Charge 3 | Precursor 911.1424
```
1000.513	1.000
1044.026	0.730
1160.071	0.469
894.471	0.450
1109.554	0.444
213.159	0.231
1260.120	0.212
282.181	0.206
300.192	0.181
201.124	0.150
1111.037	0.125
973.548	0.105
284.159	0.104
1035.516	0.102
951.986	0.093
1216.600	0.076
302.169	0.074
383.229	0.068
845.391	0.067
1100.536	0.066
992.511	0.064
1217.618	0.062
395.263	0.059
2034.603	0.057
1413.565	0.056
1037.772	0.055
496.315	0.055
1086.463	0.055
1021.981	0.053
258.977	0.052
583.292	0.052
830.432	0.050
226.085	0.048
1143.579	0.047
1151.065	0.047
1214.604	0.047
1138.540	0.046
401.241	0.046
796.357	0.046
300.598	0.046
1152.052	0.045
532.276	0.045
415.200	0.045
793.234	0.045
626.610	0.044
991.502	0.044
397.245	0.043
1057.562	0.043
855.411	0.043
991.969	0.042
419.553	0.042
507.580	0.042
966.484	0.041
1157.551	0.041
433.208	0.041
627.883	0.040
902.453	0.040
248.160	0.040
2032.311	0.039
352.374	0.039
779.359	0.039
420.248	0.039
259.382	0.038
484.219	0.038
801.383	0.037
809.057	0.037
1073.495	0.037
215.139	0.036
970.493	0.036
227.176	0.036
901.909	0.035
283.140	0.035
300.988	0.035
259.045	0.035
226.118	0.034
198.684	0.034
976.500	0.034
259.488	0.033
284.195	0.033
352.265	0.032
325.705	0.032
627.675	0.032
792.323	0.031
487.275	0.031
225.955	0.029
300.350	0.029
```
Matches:
1. VLSLTMSPDGATVASAAADETLRLWR (prob. 0.90)
Chemical formula: C118H195N33O39S
Theoretical neutral mass: 2730.4011 Da
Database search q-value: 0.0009
Protein match: Cell division cycle protein 20 homolog (CDC20, Q12834)
Residues: 446-471
Protein's organism: Homo sapiens
Order not shown by the fragments: V1-L2, G10-A11, T12-D19, E20-R26
Explained peaks: 201.124 -> internal-LS | 213.159 -> b2 | 215.139 -> internal-LT | 282.181 -> b3-H2O | 284.159 -> internal-SLT-H2O | 300.192 -> b3 | 302.169 -> internal-SLT | 395.263 -> b4-H2O | 433.208 -> internal-SLTM | 487.275 -> y7++ | 496.315 -> b5-H2O | 830.432 -> y15++ | 894.471 -> y17++ | 951.986 -> y18++ | 973.548 -> y7 | 991.502 -> y19-H2O++ | 1000.513 -> y19++ | 1035.516 -> y20-NH3++ | 1044.026 -> y20++ | 1100.536 -> y21-H2O++ | 1109.554 -> y21++ | 1151.065 -> y22-H2O++ | 1160.071 -> y22++ | 1216.600 -> y23++ | 1260.120 -> y24++

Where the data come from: Sample: Homo sapiens. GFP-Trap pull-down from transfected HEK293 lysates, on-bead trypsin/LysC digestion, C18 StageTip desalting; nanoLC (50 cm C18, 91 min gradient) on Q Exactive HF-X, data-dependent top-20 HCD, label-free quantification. Conditions of this sample: strain: HEK293; material: cell lysate; extract: GFP-Trap affinity pull-down. Peptides were generated by digestion with trypsin. Which instrument and fragmentation? Q Exactive HF-X and HCD.